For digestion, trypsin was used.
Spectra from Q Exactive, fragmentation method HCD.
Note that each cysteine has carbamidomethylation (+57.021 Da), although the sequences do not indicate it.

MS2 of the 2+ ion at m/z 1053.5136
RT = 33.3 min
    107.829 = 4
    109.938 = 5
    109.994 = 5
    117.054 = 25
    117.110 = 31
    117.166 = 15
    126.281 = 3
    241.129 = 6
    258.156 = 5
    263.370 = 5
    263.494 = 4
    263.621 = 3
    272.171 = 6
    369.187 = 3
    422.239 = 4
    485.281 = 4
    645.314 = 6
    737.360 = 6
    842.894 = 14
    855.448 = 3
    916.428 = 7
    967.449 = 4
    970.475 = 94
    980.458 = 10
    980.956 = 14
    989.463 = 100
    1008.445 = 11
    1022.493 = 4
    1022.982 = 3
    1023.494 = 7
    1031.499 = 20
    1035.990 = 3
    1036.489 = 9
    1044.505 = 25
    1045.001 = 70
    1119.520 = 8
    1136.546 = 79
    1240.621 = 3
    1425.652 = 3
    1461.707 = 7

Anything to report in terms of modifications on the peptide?
No, there is none to report.

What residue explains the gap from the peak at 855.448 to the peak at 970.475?
Here the gap is 115.027, a match for aspartate (D) with its residue mass of 115.027.

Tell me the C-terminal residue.
It is lysine (K).

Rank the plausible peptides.
TRQVCPLDNREWEFQK
Conf.: 99%
Other contenders: none close

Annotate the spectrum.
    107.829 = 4 [?]
    109.938 = 5 [?]
    109.994 = 5 [?]
    117.054 = 25 [?]
    117.110 = 31 [?]
    117.166 = 15 [?]
    126.281 = 3 [?]
    241.129 = 6 [b2-NH3]
    258.156 = 5 [b2]
    263.370 = 5 [?]
    263.494 = 4 [?]
    263.621 = 3 [?]
    272.171 = 6 [?]
    369.187 = 3 [b3-NH3]
    422.239 = 4 [y3]
    485.281 = 4 [b4]
    645.314 = 6 [b5]
    737.360 = 6 [y5]
    842.894 = 14 [b13^2+]
    855.448 = 3 [b7]
    916.428 = 7 [b14^2+]
    967.449 = 4 [?]
    970.475 = 94 [b8]
    980.458 = 10 [b15^2+]
    980.956 = 14 [b15^2+ iso1]
    989.463 = 100 [?]
    1008.445 = 11 [?]
    1022.493 = 4 [?]
    1022.982 = 3 [?]
    1023.494 = 7 [?]
    1031.499 = 20 [?]
    1035.990 = 3 [?]
    1036.489 = 9 [?]
    1044.505 = 25 [precursor-H2O^2+]
    1045.001 = 70 [precursor-NH3^2+]
    1119.520 = 8 [y8-NH3]
    1136.546 = 79 [y8]
    1240.621 = 3 [b10]
    1425.652 = 3 [?]
    1461.707 = 7 [y11]

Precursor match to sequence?
The calculated m/z is 1053.5129, so the error is +0.7 ppm.

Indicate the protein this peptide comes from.
E3 ubiquitin-protein ligase RBX1 (RBX1, P62877), residues 90 to 105.